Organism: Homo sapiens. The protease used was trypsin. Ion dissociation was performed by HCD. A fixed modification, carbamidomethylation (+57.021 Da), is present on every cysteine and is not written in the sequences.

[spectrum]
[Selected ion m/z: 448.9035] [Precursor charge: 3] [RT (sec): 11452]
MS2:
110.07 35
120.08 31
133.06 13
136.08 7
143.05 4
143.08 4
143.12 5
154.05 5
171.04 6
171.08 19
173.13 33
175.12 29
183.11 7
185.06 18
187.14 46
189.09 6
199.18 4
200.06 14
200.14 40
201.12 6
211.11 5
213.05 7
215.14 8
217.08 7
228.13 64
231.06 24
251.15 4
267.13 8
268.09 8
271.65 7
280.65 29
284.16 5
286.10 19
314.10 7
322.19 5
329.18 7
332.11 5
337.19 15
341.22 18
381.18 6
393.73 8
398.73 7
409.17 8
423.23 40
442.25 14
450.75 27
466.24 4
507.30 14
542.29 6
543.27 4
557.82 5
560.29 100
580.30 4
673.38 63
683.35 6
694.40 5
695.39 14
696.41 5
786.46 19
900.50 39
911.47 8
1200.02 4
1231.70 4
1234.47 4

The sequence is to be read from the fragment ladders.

Precursor: m/z 448.9035; charge: 3+; neutral mass: 1343.689 Da.

From the C-terminus, the y series, with water plus one proton (19.018) as its origin:
y1 175.12: +156.10 = R
y2 322.19: +147.07 = F
y3 423.23: +101.04 = T
y4 560.29: +137.06 = H
y5 673.38: +113.09 = L/I
y6 786.46: +113.08 = L/I
y7 900.50: +114.04 = N
Intact peptide (MH+) less the final y ion: 444.20 = a stretch that the mass alone does not identify

Stepping through the b ions from the N-terminus, beginning from a proton (1.007):
b2 231.06: +230.05 = a mass that would fit D + D
b3 332.11: +101.05 = T

b 332.11 plus y 900.50 differs from the neutral mass plus two protons by 113.09 = L/I

That gives <gap 230.05>TLNLLHTFR; these steps do not settle the rest. I and L are not distinguished.

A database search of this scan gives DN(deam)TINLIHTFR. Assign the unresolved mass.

- DN(deam): calculated 230.054, observed 230.05
Peptide mass: 1343.683 Da (calculated).

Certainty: very high, 99%
Explained peaks:
m/z 175.12: y1
m/z 322.19: y2
m/z 423.23: y3
m/z 560.29: y4
m/z 280.65: y4++
m/z 673.38: y5
m/z 337.19: y5++
m/z 786.46: y6
m/z 393.73: y6++
m/z 900.50: y7
m/z 450.75: y7++
m/z 507.30: y8++
m/z 557.82: y9++
m/z 231.06: b2
m/z 332.11: b3
m/z 542.29: y4-H2O
m/z 543.27: y4-NH3
m/z 271.65: y4-H2O++
m/z 442.25: y7-NH3++
m/z 213.05: b2-H2O
m/z 314.10: b3-H2O
m/z 187.14: TI-CO internal
m/z 189.09: N(deam)T-CO internal
m/z 200.14: IN-CO internal
m/z 215.14: TI internal
m/z 217.08: N(deam)T internal
m/z 228.13: IN internal
m/z 251.15: IH internal
m/z 329.18: TIN internal
m/z 341.22: INL internal
m/z 110.07: imm. H
m/z 120.08: imm. F